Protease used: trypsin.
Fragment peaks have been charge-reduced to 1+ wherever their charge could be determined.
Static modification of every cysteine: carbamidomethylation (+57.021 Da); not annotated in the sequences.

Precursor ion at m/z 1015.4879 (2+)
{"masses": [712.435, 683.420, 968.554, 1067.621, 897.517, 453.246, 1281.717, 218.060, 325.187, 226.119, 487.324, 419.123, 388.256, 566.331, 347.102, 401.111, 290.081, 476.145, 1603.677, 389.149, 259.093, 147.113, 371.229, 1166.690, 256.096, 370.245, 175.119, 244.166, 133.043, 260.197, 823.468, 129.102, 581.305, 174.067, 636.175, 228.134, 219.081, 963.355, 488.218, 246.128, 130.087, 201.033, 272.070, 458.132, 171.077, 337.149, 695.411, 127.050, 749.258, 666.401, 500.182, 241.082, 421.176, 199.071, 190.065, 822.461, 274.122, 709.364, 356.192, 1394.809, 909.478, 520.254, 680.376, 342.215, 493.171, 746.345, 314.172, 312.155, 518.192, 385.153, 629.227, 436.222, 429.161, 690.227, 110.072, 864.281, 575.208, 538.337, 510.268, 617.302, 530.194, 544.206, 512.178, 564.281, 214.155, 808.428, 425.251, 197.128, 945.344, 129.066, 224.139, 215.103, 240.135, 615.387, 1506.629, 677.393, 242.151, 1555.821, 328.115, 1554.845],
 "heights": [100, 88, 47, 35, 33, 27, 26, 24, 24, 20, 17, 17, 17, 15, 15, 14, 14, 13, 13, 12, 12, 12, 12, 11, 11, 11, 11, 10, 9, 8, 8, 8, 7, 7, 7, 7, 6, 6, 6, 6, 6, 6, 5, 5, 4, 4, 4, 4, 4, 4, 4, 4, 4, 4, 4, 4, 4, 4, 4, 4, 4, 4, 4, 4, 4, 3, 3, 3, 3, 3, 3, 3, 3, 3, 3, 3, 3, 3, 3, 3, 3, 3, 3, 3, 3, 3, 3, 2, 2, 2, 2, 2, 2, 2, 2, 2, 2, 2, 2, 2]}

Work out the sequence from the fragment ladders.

Precursor (2+) at m/z 1015.4879: neutral mass 2028.961 Da.

y series, read from the C-terminus, starting from water plus a proton (19.018):
y1 147.113: +128.095 = K
y2 260.197: +113.084 = L/I
y3 388.256: +128.059 = Q
y4 487.324: +99.068 = V
y5 615.387: +128.063 = Q
y6 712.435: +97.048 = P
y8 897.517: +185.082 = a gap, perhaps A + N, or G + Q
y9 968.554: +71.037 = A
y10 1067.621: +99.067 = V
y11 1166.690: +99.069 = V
y12 1281.717: +115.027 = D
y13 1394.809: +113.092 = L/I
y14 1554.845: +160.036 = C(+57.02)
From the final y ion to the whole peptide (MH+): 475.12 = a gap of unknown composition

b ions: N-terminus first, starting mass one proton (1.007):
b2 218.060: +217.053 = a gap, perhaps C(+57.02) + G
b3 347.102: +129.042 = E
b4 476.145: +129.043 = E
b5 636.175: +160.030 = C(+57.02)
b6 749.258: +113.083 = L/I
b7 864.281: +115.023 = D
b8 963.355: +99.074 = V

So far the sequence reads {217.053}EECLDVVA{185.082}PQVQLK, with masses in place of the unread parts. I and L are not distinguished.

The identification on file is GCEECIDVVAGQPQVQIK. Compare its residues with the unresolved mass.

217.053 = GC(cam) (calculated 217.052)
185.082 = GQ (calculated 185.080)
Whole peptide: calculated 2028.961 Da, measured 2028.961.

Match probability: 99%
Marked peaks: y_1 at 147.113, y_2 at 260.197, y_3 at 388.256, y_4 at 487.324, y_5 at 615.387, y_6 at 712.435, y_8 at 897.517, y_9 at 968.554, y_10 at 1067.621, y_11 at 1166.690, y_12 at 1281.717, y_13 at 1394.809, y_14 at 1554.845, b_2 at 218.060, b_3 at 347.102, b_4 at 476.145, b_5 at 636.175, b_6 at 749.258, b_7 at 864.281, b_8 at 963.355, y_1-18 at 129.102, y_1-17 at 130.087, y_3-18 at 370.245, y_3-17 at 371.229, y_6-17 at 695.411, y_7-17 at 823.468, b_4-18 at 458.132, b_8-18 at 945.344, a_2 at 190.065, int. AG at 129.066, int. QI-28 at 214.155, int. DV at 215.103, int. QP at 226.119, int. QV at 228.134, int. EE-18 at 241.082, int. QI at 242.151, int. CI-28 at 246.128, int. EE at 259.093, int. CE-18 at 272.070, int. CI at 274.122, int. CE at 290.081, int. DVV at 314.172, int. PQV at 325.187, int. QVQ at 356.192, int. CID at 389.149, int. CEE-18 at 401.111, int. CEE at 419.123, int. QPQV at 453.246, int. CIDV at 488.218, int. ECID at 518.192, int. PQVQI at 566.331, imm. C(cam) at 133.043